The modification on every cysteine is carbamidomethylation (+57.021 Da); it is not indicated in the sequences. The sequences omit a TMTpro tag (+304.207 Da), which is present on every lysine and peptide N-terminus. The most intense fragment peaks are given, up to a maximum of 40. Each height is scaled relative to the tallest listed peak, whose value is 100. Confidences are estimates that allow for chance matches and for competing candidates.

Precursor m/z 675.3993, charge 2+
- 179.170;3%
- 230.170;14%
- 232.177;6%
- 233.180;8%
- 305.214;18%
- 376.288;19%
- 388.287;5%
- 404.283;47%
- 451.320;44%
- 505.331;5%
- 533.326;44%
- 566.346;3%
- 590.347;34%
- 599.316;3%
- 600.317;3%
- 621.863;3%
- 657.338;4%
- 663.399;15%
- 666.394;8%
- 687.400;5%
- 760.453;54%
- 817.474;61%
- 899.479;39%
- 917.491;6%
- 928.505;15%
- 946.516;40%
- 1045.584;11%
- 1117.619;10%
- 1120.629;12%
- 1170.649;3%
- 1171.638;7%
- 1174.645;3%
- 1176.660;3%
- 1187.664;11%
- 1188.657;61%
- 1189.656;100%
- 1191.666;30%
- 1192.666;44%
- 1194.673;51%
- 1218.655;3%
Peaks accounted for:
451.32	y1
566.35	y2
663.40	y3
760.45	y4
817.47	y5
946.52	y6
404.28	b1
533.33	b2
590.35	b3
687.40	b4
899.48	b6
928.51	y6-H2O
376.29	a1
505.33	a2
666.39	precursor-H2O²⁺
305.21	cleaved tag
Proposed sequence: VEGPPDK
Reliability: secure
Modifications: only the fixed ones | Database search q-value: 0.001 | Measured neutral mass: 1348.784 Da | Order not shown by the fragments: none

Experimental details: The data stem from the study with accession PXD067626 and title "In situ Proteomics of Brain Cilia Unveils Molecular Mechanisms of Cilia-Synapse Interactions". Source species: Mus musculus. Recorded for this sample: extract: streptavidin-enriched biotinylated proteins; fraction: fraction 4. Digestion was done with trypsin. Which fragmentation method? HCD.